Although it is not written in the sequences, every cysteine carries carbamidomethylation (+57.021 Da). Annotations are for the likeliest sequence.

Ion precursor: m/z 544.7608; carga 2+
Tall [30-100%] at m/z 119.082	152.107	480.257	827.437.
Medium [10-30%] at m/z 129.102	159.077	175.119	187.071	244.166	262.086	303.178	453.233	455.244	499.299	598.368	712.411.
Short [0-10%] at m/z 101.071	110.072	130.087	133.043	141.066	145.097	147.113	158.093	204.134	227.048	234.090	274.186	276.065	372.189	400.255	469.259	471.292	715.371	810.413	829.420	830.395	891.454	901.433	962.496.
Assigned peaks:
y1	175.12
y2	303.18
y3	499.30
y4	598.37
y5	712.41
y6	827.44
b2	262.09
y1-NH3	158.09
y6-NH3	810.41
a2	234.09
immonium Q	101.07
immonium C(cam)	133.04
Interpretation: TCDNVK(cr)QR
Confidence: very likely, 90%
Next best: -
Modifications: crotonylation on K6
Chemical formula: C43H73N15O16S
Theoretical neutral mass: 1087.5080 Da
Mass error: -0.9 ppm
Explained intensity: 29%
Backbone bonds with an ion: 6 of 7
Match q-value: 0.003
Neutral mass: 1087.507 Da
Termini: one end was not made by the enzyme
Order taken from the database: T1-C2

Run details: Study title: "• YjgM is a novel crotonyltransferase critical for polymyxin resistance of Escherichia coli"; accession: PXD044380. The sample under study is from Escherichia coli. Recorded for this sample: material: whole-cell protein; genotype: wild type; extract: crotonyl-lysine peptide enrichment. Digested with trypsin. Fragmentation by HCD; spectra measured on Q Exactive.